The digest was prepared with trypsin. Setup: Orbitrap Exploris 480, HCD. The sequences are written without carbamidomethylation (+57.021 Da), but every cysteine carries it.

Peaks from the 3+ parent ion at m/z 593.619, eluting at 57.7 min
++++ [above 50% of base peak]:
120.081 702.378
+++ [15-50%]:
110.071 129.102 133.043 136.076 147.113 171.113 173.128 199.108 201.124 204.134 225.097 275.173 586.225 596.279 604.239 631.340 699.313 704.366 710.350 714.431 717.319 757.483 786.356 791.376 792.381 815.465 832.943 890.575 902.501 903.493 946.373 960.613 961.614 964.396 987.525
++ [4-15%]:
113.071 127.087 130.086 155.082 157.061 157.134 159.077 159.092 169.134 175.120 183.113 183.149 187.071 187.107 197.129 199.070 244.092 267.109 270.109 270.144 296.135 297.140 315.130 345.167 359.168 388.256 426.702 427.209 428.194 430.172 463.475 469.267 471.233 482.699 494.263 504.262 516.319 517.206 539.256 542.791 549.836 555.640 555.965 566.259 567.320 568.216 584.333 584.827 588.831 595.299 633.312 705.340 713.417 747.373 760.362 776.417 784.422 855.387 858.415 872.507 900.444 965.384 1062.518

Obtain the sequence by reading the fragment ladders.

Taking the precursor at m/z 593.619 with its charge of 3+, we get a neutral mass of 1777.835 Da.

Beginning at water plus a proton (19.018), read the y ions from the C-terminus:
y1 147.113: +128.095 = K
y2 204.134: +57.021 = G
y3 275.173: +71.039 = A
y4 388.256: +113.083 = L/I
y5 516.319: +128.063 = Q
y6 631.340: +115.021 = D
y7 702.378: +71.038 = A
y8 815.465: +113.087 = L/I
y9 902.501: +87.036 = S
y10 1062.518: +160.017 = C(+57.02)
What is left from the last y ion to MH+: 716.32 = a stretch that the mass alone does not identify

The b ions, taken from the N-terminus, build up from a proton (1.007):
b2 267.109: +266.102 = a gap consistent with E + H
b3 430.172: +163.063 = Y
b4 517.206: +87.034 = S
b5 604.239: +87.033 = S
b6 717.319: +113.080 = L/I
b8 964.396: +247.077 = a gap consistent with C(+57.02) + S

The steps fix <266.102>YSSLCSLADQLAGK, where a mass stands for residues that they leave open. I and L are not distinguished.

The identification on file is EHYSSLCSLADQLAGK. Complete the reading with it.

EH weighs 266.102, for the gap of 266.102.
Total: 1777.830 Da calculated, 1777.835 Da from the precursor.

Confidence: 99%
Peak annotations: 110.071 = Imm-H; 129.102 = y1-H2O; 130.086 = y1-NH3; 133.043 = Imm-C(cam); 136.076 = Imm-Y; 147.113 = y1; 187.107 = y2-NH3; 204.134 = y2; 267.109 = b2; 275.173 = y3; 315.130 = internal-ADQ; 359.168 = b6++; 388.256 = y4; 430.172 = b3; 482.699 = b8++; 516.319 = y5; 517.206 = b4; 586.225 = b5-H2O; 604.239 = b5; 631.340 = y6; 699.313 = b6-H2O; 702.378 = y7; 717.319 = b6; 815.465 = y8; 902.501 = y9; 946.373 = b8-H2O; 964.396 = b8; 1062.518 = y10